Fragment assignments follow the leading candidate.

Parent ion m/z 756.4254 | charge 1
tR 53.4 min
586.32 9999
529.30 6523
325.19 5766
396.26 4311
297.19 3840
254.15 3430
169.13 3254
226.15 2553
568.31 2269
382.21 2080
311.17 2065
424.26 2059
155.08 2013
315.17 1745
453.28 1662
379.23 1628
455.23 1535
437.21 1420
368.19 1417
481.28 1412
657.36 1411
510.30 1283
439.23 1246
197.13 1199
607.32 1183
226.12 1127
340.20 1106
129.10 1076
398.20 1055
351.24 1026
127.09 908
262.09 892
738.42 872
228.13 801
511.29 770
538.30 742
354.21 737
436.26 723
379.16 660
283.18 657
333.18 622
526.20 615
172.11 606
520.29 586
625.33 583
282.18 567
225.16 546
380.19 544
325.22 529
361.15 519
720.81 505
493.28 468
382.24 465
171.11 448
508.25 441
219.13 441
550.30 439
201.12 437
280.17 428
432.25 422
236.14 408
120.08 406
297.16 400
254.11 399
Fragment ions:
y2 +SL 219.13
y4 +GG 333.18
y5 +V 432.25
y6 +P 529.30
y7 +G 586.32
y8 +A 657.36
b2 +VA 171.11
b3 +G 228.13
b4 +P 325.19
b5 +V 424.26
b6 +G 481.28
b7 +G 538.30
b8 +S 625.33
y2-H2O 201.12
y4-H2O 315.17
y6-H2O 511.29
y7-H2O 568.31
b7-H2O 520.29
b8-H2O 607.32
a4 297.19
a5 396.26
a6 453.28
a7 510.30
precursor-H2O 738.42
int GP-CO 127.09
int GP 155.08
int PV-CO 169.13
int PV 197.13
int AGP 226.12
int GPV 254.15
int GPVG 311.17
int PVGGS 398.20
Possible identities:
1. VAGPVGGSL (confidence 99%)
Modifications: none; Formula: C33H57N9O11; Calculated monoisotopic mass: 755.4178 Da; Precursor mass error: +0.5 ppm; Intensity explained: 71%; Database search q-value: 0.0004; Neutral mass: 755.418 Da; Residues whose order the peaks leave open: none

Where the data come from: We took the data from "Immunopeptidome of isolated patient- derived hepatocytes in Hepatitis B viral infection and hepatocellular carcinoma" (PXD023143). Sample: Homo sapiens. Sample conditions: extract: HLA-I bound peptides (immunoprecipitation). There was no protease digestion in this experiment. Instrument and fragmentation method: Orbitrap Fusion Lumos, HCD.